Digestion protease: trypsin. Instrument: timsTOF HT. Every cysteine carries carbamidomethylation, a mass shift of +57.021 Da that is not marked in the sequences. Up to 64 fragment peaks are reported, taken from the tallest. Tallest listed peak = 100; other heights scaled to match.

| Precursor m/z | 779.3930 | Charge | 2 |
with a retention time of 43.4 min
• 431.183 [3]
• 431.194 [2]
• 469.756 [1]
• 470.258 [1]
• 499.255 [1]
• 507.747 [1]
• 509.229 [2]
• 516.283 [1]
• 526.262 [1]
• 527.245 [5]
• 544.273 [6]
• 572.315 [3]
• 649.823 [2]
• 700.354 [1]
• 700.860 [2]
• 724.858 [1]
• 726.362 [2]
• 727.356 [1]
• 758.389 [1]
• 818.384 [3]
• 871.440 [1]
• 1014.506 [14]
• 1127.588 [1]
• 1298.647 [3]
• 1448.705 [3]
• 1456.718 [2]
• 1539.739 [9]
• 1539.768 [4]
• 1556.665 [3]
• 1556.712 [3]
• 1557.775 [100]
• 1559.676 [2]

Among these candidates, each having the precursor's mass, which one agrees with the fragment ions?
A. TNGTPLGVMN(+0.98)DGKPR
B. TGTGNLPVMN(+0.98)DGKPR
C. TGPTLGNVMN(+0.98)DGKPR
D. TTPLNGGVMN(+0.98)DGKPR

The answer is B.

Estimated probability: 0.98
What each peak is:
  572.32 y(5)
  818.38 y(7)
  1014.51 y(9)
  1127.59 y(10)
  1298.65 y(12)
  649.82 y(12)^2
  700.35 y(13)^2
  1456.72 y(14)
  431.18 b(5)
  544.27 b(6)
  871.44 b(9)
  526.26 b(6)-18
  527.25 b(6)-17
  1557.78 precursor
  700.86 y(13)^2 isotope